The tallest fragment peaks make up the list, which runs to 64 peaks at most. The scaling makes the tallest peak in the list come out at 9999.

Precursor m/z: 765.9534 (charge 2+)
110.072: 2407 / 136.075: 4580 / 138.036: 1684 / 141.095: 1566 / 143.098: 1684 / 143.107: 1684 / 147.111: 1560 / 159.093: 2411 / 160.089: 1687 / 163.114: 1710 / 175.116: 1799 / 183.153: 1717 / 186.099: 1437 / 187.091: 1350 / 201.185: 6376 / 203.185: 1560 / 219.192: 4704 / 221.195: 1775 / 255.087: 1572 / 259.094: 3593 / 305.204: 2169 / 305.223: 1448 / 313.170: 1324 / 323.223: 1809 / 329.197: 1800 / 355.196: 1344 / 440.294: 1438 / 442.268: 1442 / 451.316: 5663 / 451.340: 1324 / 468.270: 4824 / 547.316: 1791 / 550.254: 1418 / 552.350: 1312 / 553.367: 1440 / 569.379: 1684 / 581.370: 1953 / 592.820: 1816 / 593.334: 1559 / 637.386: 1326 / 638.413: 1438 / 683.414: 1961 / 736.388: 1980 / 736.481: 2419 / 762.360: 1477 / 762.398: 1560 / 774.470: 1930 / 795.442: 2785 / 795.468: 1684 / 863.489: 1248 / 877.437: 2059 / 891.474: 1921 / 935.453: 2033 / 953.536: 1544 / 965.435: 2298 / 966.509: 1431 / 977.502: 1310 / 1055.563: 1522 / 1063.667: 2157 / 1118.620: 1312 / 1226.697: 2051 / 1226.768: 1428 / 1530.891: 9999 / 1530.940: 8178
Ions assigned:
451.316  y1+ +K(itraq8)
637.386  y2+ +W
736.481  y3+ +V
1063.667  y6+ +LVD
468.270  b1+ +(itraq8)-Y
581.370  b2+ +L
795.468  b4+ +VD
553.367  a2+
136.075  imm(Y)
159.093  imm(W)
Match: (itraq8)-YLVDVWK(itraq8) (tentative); (itraq8)-YIVDVWK(itraq8) (tentative)
Neutral mass: 1529.892 Da

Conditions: Sampled organism(s): Arachis hypogaea. Recorded for this sample: run type: fraction series; material: shell; extract: high-pH reversed-phase peptide fraction; itraq channels: mixed treatment conditions. Peptides were produced with trypsin as the protease. Instrument: TripleTOF 5600.